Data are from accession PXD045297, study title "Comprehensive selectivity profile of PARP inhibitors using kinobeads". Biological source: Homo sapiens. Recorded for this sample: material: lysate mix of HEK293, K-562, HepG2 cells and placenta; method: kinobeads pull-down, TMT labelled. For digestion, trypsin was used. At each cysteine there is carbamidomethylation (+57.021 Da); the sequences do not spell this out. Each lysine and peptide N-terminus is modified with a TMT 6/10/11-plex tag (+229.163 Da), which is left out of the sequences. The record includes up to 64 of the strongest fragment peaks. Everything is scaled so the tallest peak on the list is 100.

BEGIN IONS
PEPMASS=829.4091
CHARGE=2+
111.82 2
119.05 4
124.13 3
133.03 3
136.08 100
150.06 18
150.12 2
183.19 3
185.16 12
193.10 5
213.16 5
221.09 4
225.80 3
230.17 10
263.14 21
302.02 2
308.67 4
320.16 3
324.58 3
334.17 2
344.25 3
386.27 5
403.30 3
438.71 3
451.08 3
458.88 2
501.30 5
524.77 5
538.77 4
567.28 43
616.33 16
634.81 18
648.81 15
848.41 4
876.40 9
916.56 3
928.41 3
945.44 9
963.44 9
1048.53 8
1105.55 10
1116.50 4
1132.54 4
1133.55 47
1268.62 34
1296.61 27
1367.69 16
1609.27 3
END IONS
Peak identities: immonium Y at 136.08, b8 at 1133.55, b8(2+) at 567.28, a9 at 1268.62, b9 at 1296.61, y2 at 263.14, y1 at 150.06, b3 at 616.33, b9(2+) at 648.81, int. VL-CO at 185.16, a8 at 1105.55, tag ion at 230.17, b6 at 963.44, b5 at 876.40, int. GY-CO at 193.10, int. VL at 213.16, b1 at 386.27, b2 at 501.30, int. GY at 221.09, b7(2+) at 538.77, a5 at 848.41, int. GYV at 320.16, int. LGY at 334.17
Plausible peptides:
  RDDMESLGYVLM | 0.99
PTMs: only the fixed ones
Error: -1.1 ppm
Bonds covered: 10 of 11
Protein: Casein kinase I isoform alpha (CSNK1A1, P48729)
Residues: 201-212
Species: Homo sapiens
Measured neutral mass: 1656.804 Da
Termini: one end was not made by the enzyme